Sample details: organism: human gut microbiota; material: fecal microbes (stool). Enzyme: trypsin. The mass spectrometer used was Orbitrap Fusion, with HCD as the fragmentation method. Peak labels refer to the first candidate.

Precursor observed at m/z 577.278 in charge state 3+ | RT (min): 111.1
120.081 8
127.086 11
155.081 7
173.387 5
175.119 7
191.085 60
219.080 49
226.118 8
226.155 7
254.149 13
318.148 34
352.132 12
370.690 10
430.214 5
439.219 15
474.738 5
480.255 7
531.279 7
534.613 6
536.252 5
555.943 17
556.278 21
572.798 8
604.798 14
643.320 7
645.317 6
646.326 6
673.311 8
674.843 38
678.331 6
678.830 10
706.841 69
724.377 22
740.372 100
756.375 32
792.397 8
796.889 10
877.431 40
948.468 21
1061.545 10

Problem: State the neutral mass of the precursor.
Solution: The expression (m/z − 1.00728) × 3 evaluates to 1728.812 Da.

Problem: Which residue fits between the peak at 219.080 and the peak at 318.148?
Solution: The gap comes to 99.068. The residue that fits is valine (V), residue mass 99.068.

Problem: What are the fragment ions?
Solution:
120.08  imm(F)
155.08  b2-64
175.12  y1
191.09  a2
219.08  b2
254.15  b3-64
318.15  b3
352.13  internal GFM[Oxidation]
370.69  y6^2+
430.21  y7-18^2+
439.22  y7^2+
474.74  y8^2+
480.26  y4
531.28  y9^2+
555.94  precursor-64^3+
556.28  precursor-64^3+ 13C
572.80  y10-64^2+
604.80  y10^2+
643.32  y5
674.84  y12-64^2+
678.33  y11^2+
706.84  y12^2+
724.38  y13-64^2+
740.37  y6
756.38  y13^2+
877.43  y7
948.47  y8
1061.55  y9

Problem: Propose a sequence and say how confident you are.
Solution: M[Oxidation]AVGFM[Oxidation]LAHPYGFTR (99%)

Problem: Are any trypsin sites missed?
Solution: Missed sites: 0.

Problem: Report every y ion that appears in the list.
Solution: y1, y4, y5, y6, y7, y8, y9, y10, y11, y12 and y13.